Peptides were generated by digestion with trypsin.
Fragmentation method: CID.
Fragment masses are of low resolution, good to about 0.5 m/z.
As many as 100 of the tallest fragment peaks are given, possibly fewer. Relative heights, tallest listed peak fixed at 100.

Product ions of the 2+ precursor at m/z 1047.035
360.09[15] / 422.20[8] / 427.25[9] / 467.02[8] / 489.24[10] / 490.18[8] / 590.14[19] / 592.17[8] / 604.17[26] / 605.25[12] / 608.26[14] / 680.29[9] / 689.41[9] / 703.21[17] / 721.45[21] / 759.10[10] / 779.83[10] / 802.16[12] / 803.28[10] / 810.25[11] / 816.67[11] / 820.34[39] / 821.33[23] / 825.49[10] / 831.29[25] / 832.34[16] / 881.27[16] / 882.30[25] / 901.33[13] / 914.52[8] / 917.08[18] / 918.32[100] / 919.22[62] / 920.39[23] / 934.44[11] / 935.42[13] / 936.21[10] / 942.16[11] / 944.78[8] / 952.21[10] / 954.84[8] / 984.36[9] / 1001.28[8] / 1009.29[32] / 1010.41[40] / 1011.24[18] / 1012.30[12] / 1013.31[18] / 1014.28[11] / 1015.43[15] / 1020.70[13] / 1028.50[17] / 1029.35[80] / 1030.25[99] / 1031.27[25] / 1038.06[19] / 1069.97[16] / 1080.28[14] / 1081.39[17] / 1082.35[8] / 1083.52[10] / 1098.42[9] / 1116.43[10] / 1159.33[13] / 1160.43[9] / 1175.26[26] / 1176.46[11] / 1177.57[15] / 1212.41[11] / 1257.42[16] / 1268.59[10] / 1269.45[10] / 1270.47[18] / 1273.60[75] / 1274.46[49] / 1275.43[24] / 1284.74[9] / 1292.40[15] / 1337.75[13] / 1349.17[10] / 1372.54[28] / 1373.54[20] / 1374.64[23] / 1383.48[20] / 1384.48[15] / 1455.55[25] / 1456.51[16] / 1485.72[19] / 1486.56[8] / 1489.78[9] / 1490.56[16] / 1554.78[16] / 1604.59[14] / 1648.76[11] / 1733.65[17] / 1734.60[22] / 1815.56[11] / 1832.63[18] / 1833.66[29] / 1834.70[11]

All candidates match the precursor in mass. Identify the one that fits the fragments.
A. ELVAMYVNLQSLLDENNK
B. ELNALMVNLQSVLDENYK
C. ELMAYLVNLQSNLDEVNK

The answer is C. Matched ions (b and y): 2 for A, 1 for B and 19 for C.

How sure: 0.99
Identified fragments: [(918.32, "y8"), (1029.35, "y9-NH3 or b9-H2O"), (1273.60, "y11"), (919.22, "y8 13C"), (1274.46, "y11 13C"), (820.34, "b7"), (1372.54, "y12"), (604.17, "y5"), (831.29, "y7"), (821.33, "b7 13C"), (1734.60, "b15 13C"), (1373.54, "y12 13C"), (1038.06, "parent-H2O 2+"), (1485.72, "y13"), (590.14, "b5-H2O"), (703.21, "b6-H2O"), (1733.65, "b15"), (832.34, "y7 13C"), (360.09, "y3"), (1604.59, "b14"), (608.26, "b5"), (901.33, "y8-NH3"), (605.25, "y5 13C"), (1648.76, "y14"), (934.44, "b8"), (489.24, "y4"), (1489.78, "b13"), (1486.56, "y13 13C")]